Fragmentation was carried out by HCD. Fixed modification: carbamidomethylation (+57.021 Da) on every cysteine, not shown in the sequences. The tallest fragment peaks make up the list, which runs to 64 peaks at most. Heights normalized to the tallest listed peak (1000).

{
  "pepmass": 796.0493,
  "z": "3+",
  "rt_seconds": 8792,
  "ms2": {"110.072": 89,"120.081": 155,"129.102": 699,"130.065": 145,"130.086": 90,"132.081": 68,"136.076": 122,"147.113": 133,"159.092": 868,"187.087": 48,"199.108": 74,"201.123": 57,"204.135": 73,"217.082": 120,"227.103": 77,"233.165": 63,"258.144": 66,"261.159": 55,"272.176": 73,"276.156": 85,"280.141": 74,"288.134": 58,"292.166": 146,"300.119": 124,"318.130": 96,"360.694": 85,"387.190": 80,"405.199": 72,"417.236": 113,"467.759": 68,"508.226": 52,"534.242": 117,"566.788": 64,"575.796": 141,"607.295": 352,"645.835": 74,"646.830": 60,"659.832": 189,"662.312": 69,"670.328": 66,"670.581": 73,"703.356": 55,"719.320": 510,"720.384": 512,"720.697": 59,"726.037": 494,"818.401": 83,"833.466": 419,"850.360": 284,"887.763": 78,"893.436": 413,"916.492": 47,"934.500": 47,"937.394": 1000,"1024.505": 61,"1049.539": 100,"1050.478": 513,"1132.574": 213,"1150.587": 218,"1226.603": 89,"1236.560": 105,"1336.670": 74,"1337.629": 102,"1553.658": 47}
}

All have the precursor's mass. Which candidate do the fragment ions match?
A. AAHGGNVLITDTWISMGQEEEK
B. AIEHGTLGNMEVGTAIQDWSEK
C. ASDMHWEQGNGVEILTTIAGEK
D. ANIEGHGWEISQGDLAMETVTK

A fits best.

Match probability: 0.99
Assigned peaks: imm(H) 110.072, y1-H2O 129.102, y1-NH3 130.086, y1 147.113, imm(W) 159.092, IS internal 201.123, TD internal 217.082, y2-H2O 258.144, y2 276.156, b3 280.141, TW internal 288.134, TDT-H2O internal 300.119, TDT internal 318.130, b8(2+) 360.694, y3-H2O 387.190, y3 405.199, b9(2+) 417.236, b10(2+) 467.759, b6 508.226, y4 534.242, b12-H2O(2+) 566.788, b12(2+) 575.796, b7 607.295, b13-H2O(2+) 659.832, b8-NH3 703.356, y6 719.320, b8 720.384, b9 833.466, y7 850.360, b10-H2O 916.492, y8 937.394, b11 1049.539, y9 1050.478, b12-H2O 1132.574, b12 1150.587, y10 1236.560, b13 1336.670